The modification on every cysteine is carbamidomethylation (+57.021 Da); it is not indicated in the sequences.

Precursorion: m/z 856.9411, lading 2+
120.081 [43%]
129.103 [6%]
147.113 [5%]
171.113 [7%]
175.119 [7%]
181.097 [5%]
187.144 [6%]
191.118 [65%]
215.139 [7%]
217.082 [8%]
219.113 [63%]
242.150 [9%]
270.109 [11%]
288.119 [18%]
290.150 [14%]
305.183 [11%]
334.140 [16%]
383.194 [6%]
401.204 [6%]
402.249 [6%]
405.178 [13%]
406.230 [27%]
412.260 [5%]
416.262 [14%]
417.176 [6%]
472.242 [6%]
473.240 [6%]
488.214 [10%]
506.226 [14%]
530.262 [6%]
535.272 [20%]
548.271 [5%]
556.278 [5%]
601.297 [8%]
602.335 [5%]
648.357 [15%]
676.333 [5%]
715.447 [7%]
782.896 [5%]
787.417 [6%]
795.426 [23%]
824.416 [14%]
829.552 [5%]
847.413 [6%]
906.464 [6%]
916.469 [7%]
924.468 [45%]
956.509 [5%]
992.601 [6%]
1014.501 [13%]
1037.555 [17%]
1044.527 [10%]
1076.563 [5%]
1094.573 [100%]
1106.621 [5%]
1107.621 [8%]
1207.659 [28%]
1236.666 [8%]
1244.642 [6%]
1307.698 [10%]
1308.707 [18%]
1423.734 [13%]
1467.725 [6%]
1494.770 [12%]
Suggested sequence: AFADTLGIEFLETSAK
Conf.: confident, 99%
Other contenders: none
Calculated mass: 1711.8669 Da | Precursor mass error: +0.5 ppm | Matched intensity: 75% | Cleavages seen: 13 of 15 | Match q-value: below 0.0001 | Taxon: Ectocarpus siliculosus | Precursor neutral mass: 1711.868 Da
Peak identities:
* 147.113 = y1
* 305.183 = y3
* 406.230 = y4
* 535.272 = y5
* 648.357 = y6
* 795.426 = y7
* 924.468 = y8
* 1037.555 = y9
* 1094.573 = y10
* 1207.659 = y11
* 1308.707 = y12
* 1423.734 = y13
* 1494.770 = y14
* 219.113 = b2
* 290.150 = b3
* 405.178 = b4
* 506.226 = b5
* 676.333 = b7
* 129.103 = y1-H2O
* 906.464 = y8-H2O
* 1076.563 = y10-H2O
* 488.214 = b5-H2O
* 601.297 = b6-H2O
* 191.118 = a2
* 187.144 = internal TL-CO
* 215.139 = internal TL
* 217.082 = internal DT
* 270.109 = internal ADT-H2O
* 288.119 = internal ADT
* 334.140 = internal FAD
* 401.204 = internal ADTL
* 120.081 = imm F
Probably co-isolated: AVLQITSDGAPSALSIQENAWGLAR [z=3] - b2 171.113, y1 175.119, y4 416.262, y7 787.417, y8 916.469, b10 956.509, y9 1044.527, y11 1244.642

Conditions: Species sampled: Ectocarpus siliculosus. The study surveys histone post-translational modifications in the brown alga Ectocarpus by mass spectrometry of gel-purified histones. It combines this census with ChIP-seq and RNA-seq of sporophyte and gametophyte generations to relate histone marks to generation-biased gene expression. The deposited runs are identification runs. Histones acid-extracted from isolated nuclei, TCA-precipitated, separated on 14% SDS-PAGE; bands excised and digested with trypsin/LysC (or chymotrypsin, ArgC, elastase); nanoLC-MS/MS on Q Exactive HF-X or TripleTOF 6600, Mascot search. Conditions of this sample: strain: Ec32; material: histones from isolated nuclei; extract: acid-extracted histones, SDS-PAGE gel band, protease digest. The enzyme used for digestion was trypsin. Spectra from Q Exactive HF-X, fragmentation method HCD.